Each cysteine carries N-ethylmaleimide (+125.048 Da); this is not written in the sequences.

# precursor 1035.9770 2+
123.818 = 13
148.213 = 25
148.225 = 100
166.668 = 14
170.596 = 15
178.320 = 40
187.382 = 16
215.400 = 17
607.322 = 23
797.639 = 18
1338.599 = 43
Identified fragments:
y5	607.322
y12	1338.599
Hits:
1. AVGVSAM[Oxidation]TGEGMDELFDAVR - low
Precursor neutral mass: 2069.939 Da

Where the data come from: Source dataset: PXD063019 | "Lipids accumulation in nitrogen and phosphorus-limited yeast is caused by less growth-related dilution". Species in the dataset: Yarrowia lipolytica and Rhodotorula toruloides. Recorded for this sample: strain: IFO0880; material: cells; method: label-free data-dependent acquisition, Orbitrap Fusion Lumos. Digested with trypsin. Acquired with HCD fragmentation.